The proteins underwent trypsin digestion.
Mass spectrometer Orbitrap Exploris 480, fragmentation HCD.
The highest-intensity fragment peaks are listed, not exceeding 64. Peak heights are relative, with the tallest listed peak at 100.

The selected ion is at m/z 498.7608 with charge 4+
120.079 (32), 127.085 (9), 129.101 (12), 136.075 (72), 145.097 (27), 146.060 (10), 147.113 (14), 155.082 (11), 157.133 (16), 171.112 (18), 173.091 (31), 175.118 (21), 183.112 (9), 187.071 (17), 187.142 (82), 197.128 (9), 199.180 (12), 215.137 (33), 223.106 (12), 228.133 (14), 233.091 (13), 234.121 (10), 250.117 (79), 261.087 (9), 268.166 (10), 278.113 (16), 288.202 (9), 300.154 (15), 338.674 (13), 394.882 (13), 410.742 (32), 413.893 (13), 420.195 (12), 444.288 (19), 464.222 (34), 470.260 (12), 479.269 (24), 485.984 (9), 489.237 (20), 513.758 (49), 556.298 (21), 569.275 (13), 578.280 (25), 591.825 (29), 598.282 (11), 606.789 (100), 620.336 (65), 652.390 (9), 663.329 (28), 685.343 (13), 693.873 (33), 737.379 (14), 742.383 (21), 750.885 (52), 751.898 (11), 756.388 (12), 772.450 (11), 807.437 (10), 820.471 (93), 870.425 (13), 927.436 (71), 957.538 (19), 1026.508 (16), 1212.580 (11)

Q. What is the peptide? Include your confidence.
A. NYTLNFGPQHPAAHGVLR
Match confidence: 0.99

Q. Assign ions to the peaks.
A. 175.118 y1; 288.202 y2; 444.288 y4; 652.390 y6; 820.471 y8; 410.742 y8^2; 957.538 y9; 479.269 y9^2; 591.825 y11^2; 394.882 y11^3; 620.336 y12^2; 413.893 y12^3; 693.873 y13^2; 750.885 y14^2; 807.437 y15^2; 278.113 b2; 742.383 y14-NH3^2; 261.087 b2-NH3; 250.117 a2; 127.085 int GP-CO; 155.082 int GP; 187.142 int TL-CO; 197.128 int TL-H2O; 215.137 int TL; 228.133 int LN; 420.195 int GPQH; 120.079 immonium F; 136.075 immonium Y